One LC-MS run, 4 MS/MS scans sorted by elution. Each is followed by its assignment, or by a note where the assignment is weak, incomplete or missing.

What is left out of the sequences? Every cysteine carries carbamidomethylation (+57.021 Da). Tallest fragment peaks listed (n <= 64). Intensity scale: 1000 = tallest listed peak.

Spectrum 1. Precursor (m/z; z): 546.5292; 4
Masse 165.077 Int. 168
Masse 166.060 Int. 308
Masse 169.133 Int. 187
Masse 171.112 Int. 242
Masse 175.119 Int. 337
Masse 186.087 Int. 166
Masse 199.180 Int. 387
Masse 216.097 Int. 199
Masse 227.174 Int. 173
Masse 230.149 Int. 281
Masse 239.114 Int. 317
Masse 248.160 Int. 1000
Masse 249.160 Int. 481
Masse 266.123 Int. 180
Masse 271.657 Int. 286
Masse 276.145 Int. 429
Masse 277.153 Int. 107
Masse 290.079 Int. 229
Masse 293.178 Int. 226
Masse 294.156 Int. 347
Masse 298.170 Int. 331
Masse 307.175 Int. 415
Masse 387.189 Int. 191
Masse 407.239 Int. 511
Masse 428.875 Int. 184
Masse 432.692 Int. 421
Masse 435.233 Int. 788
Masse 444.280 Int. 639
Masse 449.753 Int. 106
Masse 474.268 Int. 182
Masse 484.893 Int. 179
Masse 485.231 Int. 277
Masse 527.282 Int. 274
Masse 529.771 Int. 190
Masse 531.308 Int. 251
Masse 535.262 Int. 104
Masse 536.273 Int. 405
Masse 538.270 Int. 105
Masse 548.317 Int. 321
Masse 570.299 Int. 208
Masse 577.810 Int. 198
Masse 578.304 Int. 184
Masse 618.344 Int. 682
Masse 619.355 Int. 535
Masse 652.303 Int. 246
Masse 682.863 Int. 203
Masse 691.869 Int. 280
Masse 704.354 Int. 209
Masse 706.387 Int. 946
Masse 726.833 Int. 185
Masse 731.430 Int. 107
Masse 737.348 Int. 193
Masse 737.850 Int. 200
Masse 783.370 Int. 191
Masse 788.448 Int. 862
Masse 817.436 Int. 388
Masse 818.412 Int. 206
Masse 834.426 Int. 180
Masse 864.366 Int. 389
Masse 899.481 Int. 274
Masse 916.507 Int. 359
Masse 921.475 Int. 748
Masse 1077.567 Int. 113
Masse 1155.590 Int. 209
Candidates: {"(ac)-HKVYACEVTHQGLSSPVTK": "99%"}
Interpreted peaks:
Masse 165.077 Int. 168 n/a
Masse 166.060 Int. 308 n/a
Masse 169.133 Int. 187 n/a
Masse 171.112 Int. 242 n/a
Masse 175.119 Int. 337 n/a
Masse 186.087 Int. 166 n/a
Masse 199.180 Int. 387 n/a
Masse 216.097 Int. 199 n/a
Masse 227.174 Int. 173 n/a
Masse 230.149 Int. 281 y2-H2O
Masse 239.114 Int. 317 n/a
Masse 248.160 Int. 1000 y2
Masse 249.160 Int. 481 n/a
Masse 266.123 Int. 180 n/a
Masse 271.657 Int. 286 n/a
Masse 276.145 Int. 429 n/a
Masse 277.153 Int. 107 n/a
Masse 290.079 Int. 229 n/a
Masse 293.178 Int. 226 n/a
Masse 294.156 Int. 347 n/a
Masse 298.170 Int. 331 n/a
Masse 307.175 Int. 415 n/a
Masse 387.189 Int. 191 n/a
Masse 407.239 Int. 511 b3
Masse 428.875 Int. 184 n/a
Masse 432.692 Int. 421 n/a
Masse 435.233 Int. 788 n/a
Masse 444.280 Int. 639 y4
Masse 449.753 Int. 106 y9-H2O^2
Masse 474.268 Int. 182 n/a
Masse 484.893 Int. 179 b12^3
Masse 485.231 Int. 277 b12^3 iso1
Masse 527.282 Int. 274 y10^2
Masse 529.771 Int. 190 n/a
Masse 531.308 Int. 251 y5
Masse 535.262 Int. 104 n/a
Masse 536.273 Int. 405 n/a
Masse 538.270 Int. 105 n/a
Masse 548.317 Int. 321 n/a
Masse 570.299 Int. 208 b4
Masse 577.810 Int. 198 y11^2
Masse 578.304 Int. 184 n/a
Masse 618.344 Int. 682 y6
Masse 619.355 Int. 535 n/a
Masse 652.303 Int. 246 n/a
Masse 682.863 Int. 203 y13-H2O^2
Masse 691.869 Int. 280 y13^2
Masse 704.354 Int. 209 n/a
Masse 706.387 Int. 946 n/a
Masse 726.833 Int. 185 b12^2
Masse 731.430 Int. 107 y7
Masse 737.348 Int. 193 n/a
Masse 737.850 Int. 200 n/a
Masse 783.370 Int. 191 b13^2
Masse 788.448 Int. 862 y8
Masse 817.436 Int. 388 n/a
Masse 818.412 Int. 206 n/a
Masse 834.426 Int. 180 n/a
Masse 864.366 Int. 389 n/a
Masse 899.481 Int. 274 y9-NH3
Masse 916.507 Int. 359 y9
Masse 921.475 Int. 748 n/a
Masse 1077.567 Int. 113 n/a
Masse 1155.590 Int. 209 n/a

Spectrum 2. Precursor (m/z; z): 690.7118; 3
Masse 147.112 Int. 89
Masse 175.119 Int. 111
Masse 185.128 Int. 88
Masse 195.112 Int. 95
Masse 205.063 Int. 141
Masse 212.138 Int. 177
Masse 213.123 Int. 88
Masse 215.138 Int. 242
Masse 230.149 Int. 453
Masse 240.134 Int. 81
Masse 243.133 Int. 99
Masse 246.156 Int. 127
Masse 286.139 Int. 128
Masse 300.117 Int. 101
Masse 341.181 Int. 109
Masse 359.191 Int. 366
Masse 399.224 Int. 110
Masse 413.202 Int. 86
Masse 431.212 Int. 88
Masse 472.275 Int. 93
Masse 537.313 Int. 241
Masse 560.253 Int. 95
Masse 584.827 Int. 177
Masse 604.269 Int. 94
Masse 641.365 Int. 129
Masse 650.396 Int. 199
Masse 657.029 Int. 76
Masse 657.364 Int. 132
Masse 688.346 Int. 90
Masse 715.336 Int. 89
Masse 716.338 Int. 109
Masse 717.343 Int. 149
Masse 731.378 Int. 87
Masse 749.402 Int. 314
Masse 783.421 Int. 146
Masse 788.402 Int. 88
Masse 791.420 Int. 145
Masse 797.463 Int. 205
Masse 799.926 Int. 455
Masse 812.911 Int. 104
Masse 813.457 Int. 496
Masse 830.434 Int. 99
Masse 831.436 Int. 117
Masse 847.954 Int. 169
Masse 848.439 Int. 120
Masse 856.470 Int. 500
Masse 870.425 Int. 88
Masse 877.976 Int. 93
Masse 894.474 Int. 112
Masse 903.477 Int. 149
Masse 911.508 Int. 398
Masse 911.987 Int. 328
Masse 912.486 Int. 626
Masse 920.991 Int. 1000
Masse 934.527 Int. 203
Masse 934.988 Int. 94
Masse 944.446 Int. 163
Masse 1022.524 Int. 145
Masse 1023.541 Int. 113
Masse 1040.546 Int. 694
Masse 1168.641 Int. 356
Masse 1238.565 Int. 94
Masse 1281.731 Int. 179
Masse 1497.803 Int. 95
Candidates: {"TKELTSELKENFIRFSK": "99%"}
Interpreted peaks:
Masse 147.112 Int. 89 y1
Masse 175.119 Int. 111 n/a
Masse 185.128 Int. 88 n/a
Masse 195.112 Int. 95 n/a
Masse 205.063 Int. 141 n/a
Masse 212.138 Int. 177 b2-H2O
Masse 213.123 Int. 88 b2-NH3
Masse 215.138 Int. 242 LT internal
Masse 230.149 Int. 453 b2
Masse 240.134 Int. 81 n/a
Masse 243.133 Int. 99 EL internal
Masse 246.156 Int. 127 n/a
Masse 286.139 Int. 128 n/a
Masse 300.117 Int. 101 n/a
Masse 341.181 Int. 109 b3-H2O
Masse 359.191 Int. 366 b3
Masse 399.224 Int. 110 n/a
Masse 413.202 Int. 86 n/a
Masse 431.212 Int. 88 ELTS internal
Masse 472.275 Int. 93 b4
Masse 537.313 Int. 241 y4
Masse 560.253 Int. 95 n/a
Masse 584.827 Int. 177 y9^2
Masse 604.269 Int. 94 n/a
Masse 641.365 Int. 129 y10^2
Masse 650.396 Int. 199 y5
Masse 657.029 Int. 76 y16^3
Masse 657.364 Int. 132 y16^3 iso1
Masse 688.346 Int. 90 n/a
Masse 715.336 Int. 89 n/a
Masse 716.338 Int. 109 n/a
Masse 717.343 Int. 149 n/a
Masse 731.378 Int. 87 n/a
Masse 749.402 Int. 314 y12^2
Masse 783.421 Int. 146 n/a
Masse 788.402 Int. 88 n/a
Masse 791.420 Int. 145 y13-NH3^2
Masse 797.463 Int. 205 y6
Masse 799.926 Int. 455 y13^2
Masse 812.911 Int. 104 n/a
Masse 813.457 Int. 496 n/a
Masse 830.434 Int. 99 n/a
Masse 831.436 Int. 117 n/a
Masse 847.954 Int. 169 y14-NH3^2
Masse 848.439 Int. 120 n/a
Masse 856.470 Int. 500 y14^2
Masse 870.425 Int. 88 n/a
Masse 877.976 Int. 93 n/a
Masse 894.474 Int. 112 y7-NH3
Masse 903.477 Int. 149 n/a
Masse 911.508 Int. 398 y7
Masse 911.987 Int. 328 y15-H2O^2
Masse 912.486 Int. 626 y15-NH3^2
Masse 920.991 Int. 1000 y15^2
Masse 934.527 Int. 203 n/a
Masse 934.988 Int. 94 n/a
Masse 944.446 Int. 163 n/a
Masse 1022.524 Int. 145 n/a
Masse 1023.541 Int. 113 n/a
Masse 1040.546 Int. 694 y8
Masse 1168.641 Int. 356 y9
Masse 1238.565 Int. 94 n/a
Masse 1281.731 Int. 179 y10
Masse 1497.803 Int. 95 y12

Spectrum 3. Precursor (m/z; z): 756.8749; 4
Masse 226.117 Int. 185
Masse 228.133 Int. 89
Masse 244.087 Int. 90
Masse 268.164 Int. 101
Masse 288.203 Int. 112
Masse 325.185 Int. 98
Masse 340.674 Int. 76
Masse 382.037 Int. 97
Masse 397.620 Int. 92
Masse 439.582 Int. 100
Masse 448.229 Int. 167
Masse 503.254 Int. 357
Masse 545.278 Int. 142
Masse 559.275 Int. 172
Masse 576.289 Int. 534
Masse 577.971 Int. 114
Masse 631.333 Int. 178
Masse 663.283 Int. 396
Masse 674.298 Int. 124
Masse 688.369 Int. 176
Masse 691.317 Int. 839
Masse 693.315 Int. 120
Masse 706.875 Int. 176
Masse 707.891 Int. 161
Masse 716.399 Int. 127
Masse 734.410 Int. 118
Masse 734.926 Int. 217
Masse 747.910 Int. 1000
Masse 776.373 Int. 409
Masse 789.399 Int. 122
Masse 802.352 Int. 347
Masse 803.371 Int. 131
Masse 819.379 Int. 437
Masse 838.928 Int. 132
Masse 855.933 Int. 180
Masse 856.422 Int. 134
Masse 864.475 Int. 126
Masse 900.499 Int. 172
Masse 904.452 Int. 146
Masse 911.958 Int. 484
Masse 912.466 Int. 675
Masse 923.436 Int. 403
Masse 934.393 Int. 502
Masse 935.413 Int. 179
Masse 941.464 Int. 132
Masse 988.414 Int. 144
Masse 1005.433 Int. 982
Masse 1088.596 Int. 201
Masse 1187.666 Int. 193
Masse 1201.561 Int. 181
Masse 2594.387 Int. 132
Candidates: {"N(deam)ANFKFTDHLKYVMLPVADQDQCIR": "55%", "NAN(deam)FKFTDHLKYVMLPVADQDQCIR": "20%", "NANFKFTDHLKYVMLPVADQDQCIR via the M+1 peak": "10%"}
Interpreted peaks, assuming the first:
Masse 226.117 Int. 185 n/a
Masse 228.133 Int. 89 n/a
Masse 244.087 Int. 90 n/a
Masse 268.164 Int. 101 PVA internal
Masse 288.203 Int. 112 y2
Masse 325.185 Int. 98 n/a
Masse 340.674 Int. 76 n/a
Masse 382.037 Int. 97 n/a
Masse 397.620 Int. 92 n/a
Masse 439.582 Int. 100 n/a
Masse 448.229 Int. 167 y3
Masse 503.254 Int. 357 n/a
Masse 545.278 Int. 142 n/a
Masse 559.275 Int. 172 y4-NH3
Masse 576.289 Int. 534 y4
Masse 577.971 Int. 114 n/a
Masse 631.333 Int. 178 n/a
Masse 663.283 Int. 396 n/a
Masse 674.298 Int. 124 y5-NH3
Masse 688.369 Int. 176 n/a
Masse 691.317 Int. 839 y5
Masse 693.315 Int. 120 n/a
Masse 706.875 Int. 176 n/a
Masse 707.891 Int. 161 n/a
Masse 716.399 Int. 127 n/a
Masse 734.410 Int. 118 n/a
Masse 734.926 Int. 217 n/a
Masse 747.910 Int. 1000 n/a
Masse 776.373 Int. 409 n/a
Masse 789.399 Int. 122 n/a
Masse 802.352 Int. 347 y6-NH3
Masse 803.371 Int. 131 n/a
Masse 819.379 Int. 437 y6
Masse 838.928 Int. 132 n/a
Masse 855.933 Int. 180 b14^2
Masse 856.422 Int. 134 n/a
Masse 864.475 Int. 126 n/a
Masse 900.499 Int. 172 n/a
Masse 904.452 Int. 146 n/a
Masse 911.958 Int. 484 n/a
Masse 912.466 Int. 675 b15^2
Masse 923.436 Int. 403 n/a
Masse 934.393 Int. 502 y7
Masse 935.413 Int. 179 n/a
Masse 941.464 Int. 132 n/a
Masse 988.414 Int. 144 y8-NH3
Masse 1005.433 Int. 982 y8
Masse 1088.596 Int. 201 n/a
Masse 1187.666 Int. 193 n/a
Masse 1201.561 Int. 181 y10
Masse 2594.387 Int. 132 n/a

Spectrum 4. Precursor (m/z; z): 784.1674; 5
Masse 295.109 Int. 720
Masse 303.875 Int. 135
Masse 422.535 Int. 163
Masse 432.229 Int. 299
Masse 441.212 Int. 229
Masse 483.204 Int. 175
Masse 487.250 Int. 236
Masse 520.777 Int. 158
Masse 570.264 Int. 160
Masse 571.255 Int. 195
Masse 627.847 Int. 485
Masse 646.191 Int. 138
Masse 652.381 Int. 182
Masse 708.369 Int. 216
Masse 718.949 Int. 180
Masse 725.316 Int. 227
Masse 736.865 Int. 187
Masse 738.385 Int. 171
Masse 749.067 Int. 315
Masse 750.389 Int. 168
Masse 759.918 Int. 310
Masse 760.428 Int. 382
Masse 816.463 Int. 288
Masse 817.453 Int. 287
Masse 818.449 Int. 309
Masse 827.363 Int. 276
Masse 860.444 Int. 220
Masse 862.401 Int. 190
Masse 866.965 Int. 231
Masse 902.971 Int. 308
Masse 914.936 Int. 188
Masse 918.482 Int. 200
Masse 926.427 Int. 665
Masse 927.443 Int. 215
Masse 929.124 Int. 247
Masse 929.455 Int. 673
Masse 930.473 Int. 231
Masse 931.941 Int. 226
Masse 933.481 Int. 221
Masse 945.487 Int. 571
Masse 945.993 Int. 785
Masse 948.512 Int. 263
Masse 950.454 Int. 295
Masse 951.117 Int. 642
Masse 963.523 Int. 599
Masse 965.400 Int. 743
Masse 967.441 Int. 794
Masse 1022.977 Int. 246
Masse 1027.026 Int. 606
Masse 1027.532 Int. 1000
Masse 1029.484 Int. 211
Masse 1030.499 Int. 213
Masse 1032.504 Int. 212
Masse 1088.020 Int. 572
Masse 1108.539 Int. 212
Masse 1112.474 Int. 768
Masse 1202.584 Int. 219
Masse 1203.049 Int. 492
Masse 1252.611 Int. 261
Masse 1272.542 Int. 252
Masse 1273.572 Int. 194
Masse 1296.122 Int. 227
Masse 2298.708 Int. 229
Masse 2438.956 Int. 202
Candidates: {"AQAHAENNEFITWN(deam)DIQACVDHVNLVVQEEHER": "60%", "AQAHAENNEFITWNDIQACVDHVNLVVQEEHER via the M+1 peak": "25%", "anything else": "15%"}
Interpreted peaks, assuming the first:
Masse 295.109 Int. 720 n/a
Masse 303.875 Int. 135 n/a
Masse 422.535 Int. 163 n/a
Masse 432.229 Int. 299 n/a
Masse 441.212 Int. 229 y3
Masse 483.204 Int. 175 b9^2
Masse 487.250 Int. 236 n/a
Masse 520.777 Int. 158 n/a
Masse 570.264 Int. 160 y4
Masse 571.255 Int. 195 n/a
Masse 627.847 Int. 485 n/a
Masse 646.191 Int. 138 n/a
Masse 652.381 Int. 182 n/a
Masse 708.369 Int. 216 n/a
Masse 718.949 Int. 180 n/a
Masse 725.316 Int. 227 n/a
Masse 736.865 Int. 187 n/a
Masse 738.385 Int. 171 n/a
Masse 749.067 Int. 315 n/a
Masse 750.389 Int. 168 n/a
Masse 759.918 Int. 310 n/a
Masse 760.428 Int. 382 n/a
Masse 816.463 Int. 288 n/a
Masse 817.453 Int. 287 n/a
Masse 818.449 Int. 309 n/a
Masse 827.363 Int. 276 y6
Masse 860.444 Int. 220 n/a
Masse 862.401 Int. 190 n/a
Masse 866.965 Int. 231 n/a
Masse 902.971 Int. 308 n/a
Masse 914.936 Int. 188 n/a
Masse 918.482 Int. 200 n/a
Masse 926.427 Int. 665 y7
Masse 927.443 Int. 215 n/a
Masse 929.124 Int. 247 n/a
Masse 929.455 Int. 673 n/a
Masse 930.473 Int. 231 n/a
Masse 931.941 Int. 226 y15^2
Masse 933.481 Int. 221 n/a
Masse 945.487 Int. 571 n/a
Masse 945.993 Int. 785 n/a
Masse 948.512 Int. 263 n/a
Masse 950.454 Int. 295 n/a
Masse 951.117 Int. 642 n/a
Masse 963.523 Int. 599 n/a
Masse 965.400 Int. 743 b9
Masse 967.441 Int. 794 y16^2
Masse 1022.977 Int. 246 y17-NH3^2
Masse 1027.026 Int. 606 n/a
Masse 1027.532 Int. 1000 n/a
Masse 1029.484 Int. 211 n/a
Masse 1030.499 Int. 213 n/a
Masse 1032.504 Int. 212 n/a
Masse 1088.020 Int. 572 y18^2
Masse 1108.539 Int. 212 n/a
Masse 1112.474 Int. 768 b10
Masse 1202.584 Int. 219 n/a
Masse 1203.049 Int. 492 y20^2
Masse 1252.611 Int. 261 y10
Masse 1272.542 Int. 252 n/a
Masse 1273.572 Int. 194 n/a
Masse 1296.122 Int. 227 y21^2
Masse 2298.708 Int. 229 n/a
Masse 2438.956 Int. 202 n/a

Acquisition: Sample species: Homo sapiens. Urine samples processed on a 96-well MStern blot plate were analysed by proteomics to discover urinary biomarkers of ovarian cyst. Experimental condition: material: urine; method: MStern blot, Q Exactive, 75 min gradient, DDA. Proteins were subjected to digestion with trypsin. Spectra were acquired by HCD fragmentation.